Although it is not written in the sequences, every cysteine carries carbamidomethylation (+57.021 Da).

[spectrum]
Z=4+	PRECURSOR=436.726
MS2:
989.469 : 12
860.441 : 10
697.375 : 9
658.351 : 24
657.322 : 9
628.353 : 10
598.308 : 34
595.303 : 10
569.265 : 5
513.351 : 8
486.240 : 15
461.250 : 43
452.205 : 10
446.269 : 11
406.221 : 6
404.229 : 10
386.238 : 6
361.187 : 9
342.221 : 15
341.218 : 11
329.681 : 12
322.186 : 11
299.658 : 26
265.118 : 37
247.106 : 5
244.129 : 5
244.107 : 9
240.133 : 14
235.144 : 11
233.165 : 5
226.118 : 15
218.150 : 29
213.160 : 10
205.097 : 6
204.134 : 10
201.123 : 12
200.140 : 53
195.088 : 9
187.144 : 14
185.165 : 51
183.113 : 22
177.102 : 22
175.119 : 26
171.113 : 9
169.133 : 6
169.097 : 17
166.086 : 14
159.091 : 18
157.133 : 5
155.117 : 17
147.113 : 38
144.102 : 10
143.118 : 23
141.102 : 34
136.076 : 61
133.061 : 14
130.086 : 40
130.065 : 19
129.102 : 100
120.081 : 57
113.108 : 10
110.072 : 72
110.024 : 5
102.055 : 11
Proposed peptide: NLANDKVEYVHGWAK [99%]
Chemical formula: C79H118N22O23
Theoretical neutral mass: 1742.8740 Da
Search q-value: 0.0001
Protein: Glutathione reductase (gtr-1, Q873E8)
Organism: Neurospora crassa
Observed mass: 1742.875 Da
Order taken from the database: N1-D5, K6-E8
Assignments:
imm E	102.055
imm H	110.072
y1-H2O	129.102
y1-NH3	130.086
imm Y	136.076
y1	147.113
imm W	159.091
a2	200.140
y2-NH3	201.123
y2	218.150
y5++	299.658
y3	404.229
y10+++	406.221
internal-HGWA	452.205
y4	461.250
y8-H2O++	486.240
y5	598.308
y6	697.375
y7	860.441

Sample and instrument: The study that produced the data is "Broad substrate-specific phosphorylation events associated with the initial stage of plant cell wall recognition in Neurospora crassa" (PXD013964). Sample species: Neurospora crassa. Experimental condition: strain: FGSC 2489; genotype: wild type; medium: Vogel's salts, pre-grown on 2% sucrose; treatment: glucomannodextrins; dose: 2 mM; time: 2 minute. The sample was digested using trypsin. The instrument in this experiment was Q Exactive.